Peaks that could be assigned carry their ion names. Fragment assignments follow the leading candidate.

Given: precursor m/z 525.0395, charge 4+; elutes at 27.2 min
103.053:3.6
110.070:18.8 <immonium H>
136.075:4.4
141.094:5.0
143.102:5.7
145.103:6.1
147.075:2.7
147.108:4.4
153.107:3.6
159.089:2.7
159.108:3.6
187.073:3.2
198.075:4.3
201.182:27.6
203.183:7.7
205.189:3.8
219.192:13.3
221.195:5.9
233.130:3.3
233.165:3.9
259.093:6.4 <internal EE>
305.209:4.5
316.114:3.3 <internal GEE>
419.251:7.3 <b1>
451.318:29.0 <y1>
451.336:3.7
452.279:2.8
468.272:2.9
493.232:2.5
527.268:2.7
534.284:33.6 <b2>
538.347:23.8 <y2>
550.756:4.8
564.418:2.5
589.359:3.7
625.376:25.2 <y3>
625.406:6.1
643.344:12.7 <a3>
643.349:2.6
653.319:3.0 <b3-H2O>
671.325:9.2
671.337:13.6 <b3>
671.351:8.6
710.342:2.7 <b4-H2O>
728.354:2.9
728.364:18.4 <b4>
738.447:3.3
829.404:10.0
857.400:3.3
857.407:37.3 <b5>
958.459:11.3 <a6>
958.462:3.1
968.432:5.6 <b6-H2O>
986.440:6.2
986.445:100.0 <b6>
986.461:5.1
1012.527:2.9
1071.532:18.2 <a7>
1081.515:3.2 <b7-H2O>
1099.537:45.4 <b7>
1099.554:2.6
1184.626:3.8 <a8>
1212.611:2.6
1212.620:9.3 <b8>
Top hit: [+304.2054]-NDHGEELLFLSSK[+304.2054] (very strong)
PTMs: an iTRAQ 8-plex tag on the N-terminus and an iTRAQ 8-plex tag on K13
Theoretical neutral mass: 2096.1363 Da
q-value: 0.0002
Residues the ladder does not order: F9-L10

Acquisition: The specimen is from Arachis hypogaea. The sample: run type: fraction series; material: shell; extract: high-pH reversed-phase peptide fraction; itraq channels: mixed treatment conditions. Proteins were proteolysed with trypsin. Data were collected on TripleTOF 5600.